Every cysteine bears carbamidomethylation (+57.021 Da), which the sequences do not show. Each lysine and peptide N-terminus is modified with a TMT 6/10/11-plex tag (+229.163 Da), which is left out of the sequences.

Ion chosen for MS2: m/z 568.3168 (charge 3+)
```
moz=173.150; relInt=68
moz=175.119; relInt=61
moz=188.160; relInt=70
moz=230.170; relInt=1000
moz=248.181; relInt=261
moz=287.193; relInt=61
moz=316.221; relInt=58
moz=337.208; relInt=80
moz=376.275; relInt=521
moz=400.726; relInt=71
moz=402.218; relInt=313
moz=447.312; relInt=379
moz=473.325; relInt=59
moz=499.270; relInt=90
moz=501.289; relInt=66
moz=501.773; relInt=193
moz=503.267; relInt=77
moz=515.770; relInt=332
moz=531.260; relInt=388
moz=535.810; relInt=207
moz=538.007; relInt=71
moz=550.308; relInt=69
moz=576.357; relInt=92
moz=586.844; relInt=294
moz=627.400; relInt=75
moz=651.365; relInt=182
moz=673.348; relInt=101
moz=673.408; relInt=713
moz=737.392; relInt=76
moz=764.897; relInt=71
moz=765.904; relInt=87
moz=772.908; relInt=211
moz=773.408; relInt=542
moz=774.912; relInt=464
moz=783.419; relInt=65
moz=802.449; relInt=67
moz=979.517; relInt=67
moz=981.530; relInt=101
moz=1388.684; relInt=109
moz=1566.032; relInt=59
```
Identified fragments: {"intact tag": 230.170, "b1": 287.193, "y4^2": 337.208, "y1": 376.275, "b5^2": 400.726, "b2": 402.218, "y2": 447.312, "a3": 503.267, "b7^2": 515.770, "b3": 531.260, "y3": 576.357, "y8^2": 586.844, "y9^2": 651.365, "y4": 673.408, "b5-17": 783.419, "y5": 802.449}
Likeliest peptide: GDELRTEPEAK 99%
Mods: only the fixed ones
Calculated monoisotopic mass: 1701.9303 Da
Precursor error: -1.0 ppm
Explained intensity: 59%
Protein: DNA repair nuclease/redox regulator APEX1 (APEX1, P27695)
Position in protein: 14-24
Protein's organism: Homo sapiens
Measured neutral mass: 1701.929 Da
Residues the ladder does not order: L4-R5

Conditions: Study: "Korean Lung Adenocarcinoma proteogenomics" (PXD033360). This one is from Homo sapiens. Conditions of this sample: material: lung tissue; clinical group: never-smoker lung adenocarcinoma without EGFR or ALK alteration; extract: tryptic peptides, high-pH reversed-phase fraction, global proteome; fraction: 14. Enzyme used for proteolysis: trypsin. Tandem mass spectra were obtained on Q Exactive by means of HCD fragmentation.